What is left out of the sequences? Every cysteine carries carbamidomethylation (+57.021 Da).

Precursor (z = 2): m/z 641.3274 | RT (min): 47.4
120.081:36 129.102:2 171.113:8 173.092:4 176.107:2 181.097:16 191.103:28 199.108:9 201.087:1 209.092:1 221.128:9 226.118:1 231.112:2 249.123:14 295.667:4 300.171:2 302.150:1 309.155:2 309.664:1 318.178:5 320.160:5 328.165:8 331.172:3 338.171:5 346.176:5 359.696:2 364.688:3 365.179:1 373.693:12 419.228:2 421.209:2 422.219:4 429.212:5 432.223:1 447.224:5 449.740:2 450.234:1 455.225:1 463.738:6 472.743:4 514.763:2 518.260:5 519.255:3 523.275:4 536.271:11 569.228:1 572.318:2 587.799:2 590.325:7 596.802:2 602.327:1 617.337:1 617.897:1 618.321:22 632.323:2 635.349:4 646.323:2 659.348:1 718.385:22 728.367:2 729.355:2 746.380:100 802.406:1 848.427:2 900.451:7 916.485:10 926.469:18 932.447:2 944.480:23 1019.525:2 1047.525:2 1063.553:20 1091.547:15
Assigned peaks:
| m/z | ion |
|---|---|
| 746.380 | b7 |
| 120.081 | immonium F |
| 191.103 | y2 |
| 944.480 | b9 |
| 618.321 | b6 |
| 718.385 | a7 |
| 1063.553 | a10 |
| 926.469 | b9-H2O |
| 181.097 | PT-H2O internal |
| 1091.547 | b10 |
| 249.123 | TF internal |
| 373.693 | b7^2+ |
| 536.271 | y5 |
| 916.485 | a9 |
| 221.128 | TF-CO internal |
| 199.108 | PT internal |
| 328.165 | PTF-H2O internal |
| 171.113 | PT-CO internal |
| 590.325 | a6 |
| 463.738 | b9-H2O^2+ |
| 338.171 | y3 |
| 320.160 | y3-H2O |
| 518.260 | y5-H2O |
| 447.224 | PTFT internal |
| 346.176 | PTF internal |
| 472.743 | b9^2+ |
| 422.219 | b8^2+ |
| 173.092 | y2-H2O |
| 519.255 | b5 |
| 364.688 | b7-H2O^2+ |
| 331.172 | b3 |
| 632.323 | parent-H2O^2+ |
| 646.323 | y6-H2O |
| 587.799 | b11-H2O^2+ |
| 231.112 | TF-H2O internal |
| 421.209 | y4-H2O |
| 596.802 | b11^2+ |
| 729.355 | b7-NH3 |
| 728.367 | b7-H2O |
| 309.664 | b6^2+ |
| 432.223 | b4 |
| 226.118 | QP internal |
| 365.179 | b7-NH3^2+ |
Putative IDs:
- SSRTSVQPTFTA, 99%
Chemical formula: C54H88N16O20
Theoretical neutral mass: 1280.6361 Da
Mass error: +3.2 ppm
Intensity explained: 88%
Backbone bonds with an ion: 9 of 11
Precursor neutral mass: 1280.640 Da
Specificity: one end was not made by the enzyme

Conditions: Cleavage enzyme: trypsin. For these measurements the instrument was Orbitrap Exploris 480 and fragmentation was done by HCD.